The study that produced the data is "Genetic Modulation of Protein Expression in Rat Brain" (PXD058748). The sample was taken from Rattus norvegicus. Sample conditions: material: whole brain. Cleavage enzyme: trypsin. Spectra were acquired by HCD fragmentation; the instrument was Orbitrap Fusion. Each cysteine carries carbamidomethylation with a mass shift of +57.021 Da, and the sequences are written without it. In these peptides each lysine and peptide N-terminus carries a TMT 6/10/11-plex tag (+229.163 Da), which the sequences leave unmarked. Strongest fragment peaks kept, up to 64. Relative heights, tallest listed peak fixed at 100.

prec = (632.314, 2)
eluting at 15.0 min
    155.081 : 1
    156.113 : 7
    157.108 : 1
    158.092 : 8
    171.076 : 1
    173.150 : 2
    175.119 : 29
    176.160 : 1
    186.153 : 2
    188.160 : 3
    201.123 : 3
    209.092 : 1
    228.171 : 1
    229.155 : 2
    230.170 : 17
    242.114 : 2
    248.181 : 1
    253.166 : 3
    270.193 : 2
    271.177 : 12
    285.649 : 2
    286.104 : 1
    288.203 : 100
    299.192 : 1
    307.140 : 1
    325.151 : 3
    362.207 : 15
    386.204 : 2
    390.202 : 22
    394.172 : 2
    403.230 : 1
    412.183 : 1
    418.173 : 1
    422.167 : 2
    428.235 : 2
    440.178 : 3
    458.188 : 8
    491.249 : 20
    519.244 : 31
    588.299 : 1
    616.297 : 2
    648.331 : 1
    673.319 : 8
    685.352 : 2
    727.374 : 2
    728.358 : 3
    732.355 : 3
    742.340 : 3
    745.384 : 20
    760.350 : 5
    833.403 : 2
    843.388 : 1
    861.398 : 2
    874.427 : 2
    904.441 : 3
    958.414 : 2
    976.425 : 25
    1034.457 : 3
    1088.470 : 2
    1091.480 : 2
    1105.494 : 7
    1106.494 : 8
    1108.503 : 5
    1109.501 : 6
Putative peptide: CEPGSTDLR
Confidence: 0.99
Other contenders: n/a
Modifications: only the fixed ones
Calculated mass: 1262.6128 Da
Cleavages seen: 8 of 8
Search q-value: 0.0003
Neutral mass: 1262.613 Da
Stretches of unproven order: none
Assigned peaks:
  155.081 int. PG
  157.108 y1-H2O+
  158.092 y1-NH3+
  175.119 y1+
  230.170 cleaved tag
  242.114 int. PGS
  270.193 y2-H2O+
  271.177 y2-NH3+
  288.203 y2+
  362.207 a1+
  386.204 y3-NH3+
  390.202 b1+
  403.230 y3+
  458.188 int. PGSTD
  491.249 a2+
  519.244 b2+
  588.299 a3+
  616.297 b3+
  648.331 y6+
  673.319 b4+
  727.374 y7-H2O+
  728.358 y7-NH3+
  732.355 a5+
  742.340 b5-H2O+
  745.384 y7+
  760.350 b5+
  833.403 a6+
  843.388 b6-H2O+
  861.398 b6+
  874.427 y8+
  958.414 b7-H2O+
  976.425 b7+